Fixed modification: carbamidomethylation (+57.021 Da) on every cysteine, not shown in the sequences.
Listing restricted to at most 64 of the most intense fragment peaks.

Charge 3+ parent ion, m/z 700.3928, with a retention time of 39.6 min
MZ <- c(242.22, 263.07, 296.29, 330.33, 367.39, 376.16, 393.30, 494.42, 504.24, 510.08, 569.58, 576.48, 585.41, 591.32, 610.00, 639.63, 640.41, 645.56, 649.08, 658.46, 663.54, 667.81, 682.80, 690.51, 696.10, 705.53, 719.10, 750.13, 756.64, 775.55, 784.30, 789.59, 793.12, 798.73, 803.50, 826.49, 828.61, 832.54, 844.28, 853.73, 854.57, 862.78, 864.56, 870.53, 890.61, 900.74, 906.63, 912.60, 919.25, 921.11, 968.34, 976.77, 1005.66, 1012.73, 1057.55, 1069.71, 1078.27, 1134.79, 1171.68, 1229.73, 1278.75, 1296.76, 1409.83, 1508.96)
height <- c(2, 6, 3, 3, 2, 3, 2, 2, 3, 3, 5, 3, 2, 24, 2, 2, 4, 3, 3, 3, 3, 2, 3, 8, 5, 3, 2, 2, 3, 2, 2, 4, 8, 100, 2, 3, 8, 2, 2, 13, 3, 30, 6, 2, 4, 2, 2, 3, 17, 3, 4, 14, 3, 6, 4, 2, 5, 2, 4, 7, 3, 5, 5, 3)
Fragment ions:
| m/z | ion |
|---|---|
| 263.07 | b2 |
| 376.16 | b3 |
| 494.42 | y4 |
| 504.24 | b4 |
| 591.32 | y5 |
| 649.08 | b11++ |
| 690.51 | y6 |
| 705.53 | b12++ |
| 750.13 | y13++ |
| 798.73 | y14++ |
| 853.73 | y15-H2O++ |
| 862.78 | y15++ |
| 870.53 | b7 |
| 890.61 | y8 |
| 919.25 | y16++ |
| 976.77 | y17++ |
| 1229.73 | y11 |
| 1278.75 | b11-H2O |
| 1296.76 | b11 |
| 1409.83 | b12 |
| 1508.96 | b13 |
What it could be:
  FDIQPLRPIESLVPYGVR	0.99
Theoretical neutral mass: 2098.1575 Da | Intensity explained: 64% | Bonds covered: 11 of 17

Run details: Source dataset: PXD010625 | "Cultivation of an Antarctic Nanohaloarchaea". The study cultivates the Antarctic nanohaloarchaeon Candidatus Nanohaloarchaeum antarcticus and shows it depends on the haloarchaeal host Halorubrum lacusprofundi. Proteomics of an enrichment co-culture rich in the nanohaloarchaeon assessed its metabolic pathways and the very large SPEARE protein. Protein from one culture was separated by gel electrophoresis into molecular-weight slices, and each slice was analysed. Sample details: run type: fraction series; organism: Candidatus Nanohaloarchaeum antarcticus with Halorubrum lacusprofundi (enrichment co-culture); material: cells (whole cell protein extract); extract: SDS-PAGE gel slice, in-gel trypsin digest; fraction: gel slice 52-95 kDa. The digest was prepared with trypsin. The instrument used was Orbitrap Fusion Lumos. Fragment tolerance: 0.5 m/z.